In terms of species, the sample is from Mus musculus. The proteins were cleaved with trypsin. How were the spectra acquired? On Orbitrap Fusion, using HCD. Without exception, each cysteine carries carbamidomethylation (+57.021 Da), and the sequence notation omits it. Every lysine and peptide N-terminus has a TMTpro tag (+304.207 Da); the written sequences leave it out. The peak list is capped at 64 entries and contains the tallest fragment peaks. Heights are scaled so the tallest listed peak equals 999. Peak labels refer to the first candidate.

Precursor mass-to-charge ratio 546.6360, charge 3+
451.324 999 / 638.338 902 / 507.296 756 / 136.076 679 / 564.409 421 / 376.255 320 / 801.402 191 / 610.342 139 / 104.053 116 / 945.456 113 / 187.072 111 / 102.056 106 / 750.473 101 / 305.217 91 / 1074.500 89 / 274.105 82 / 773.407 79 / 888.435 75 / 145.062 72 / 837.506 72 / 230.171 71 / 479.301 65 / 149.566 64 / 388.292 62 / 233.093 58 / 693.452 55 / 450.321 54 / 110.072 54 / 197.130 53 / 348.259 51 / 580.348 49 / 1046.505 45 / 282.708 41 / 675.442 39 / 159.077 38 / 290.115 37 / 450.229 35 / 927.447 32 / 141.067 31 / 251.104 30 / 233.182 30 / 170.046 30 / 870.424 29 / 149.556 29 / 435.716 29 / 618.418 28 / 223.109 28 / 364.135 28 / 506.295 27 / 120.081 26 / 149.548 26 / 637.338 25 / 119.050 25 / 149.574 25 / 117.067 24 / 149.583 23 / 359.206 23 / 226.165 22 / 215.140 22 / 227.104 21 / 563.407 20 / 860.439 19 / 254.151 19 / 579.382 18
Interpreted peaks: 451.324: y1 +K; 226.165: y1++; 564.409: y2 +L; 282.708: y2++; 693.452: y3 +E; 750.473: y4 +G; 837.506: y5 +S; 376.255: b1 +A; 507.296: b2 +M; 638.338: b3 +M; 801.402: b4 +Y; 888.435: b5 +S; 945.456: b6 +G; 1074.500: b7 +E; 675.442: y3-H2O; 870.424: b5-H2O; 927.447: b6-H2O; 348.259: a1; 479.301: a2; 610.342: a3; 773.407: a4; 860.439: a5; 1046.505: a7; 117.067: internal SG-CO; 145.062: internal SG; 159.077: internal GE-CO; 187.072: internal GE; 223.109: internal YS-CO; 233.093: internal YS-H2O; 251.104: internal YS; 274.105: internal SGE; 102.056: imm. E; 104.053: imm. M; 136.076: imm. Y; 305.217: whole tag
Leading candidate: AMMYSGELK
ID confidence: high
Runners-up: none
Modifications: only the fixed ones | Elemental formula: C60[13C]14H122N12[15N]4O20S2 | Calculated monoisotopic mass: 1636.8814 Da | Backbone bonds with an ion: 8 of 8 | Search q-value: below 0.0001 | Source protein: Inosine-5'-monophosphate dehydrogenase 2 (Impdh2, P24547) | Neutral mass: 1636.886 Da | Order not shown by the fragments: none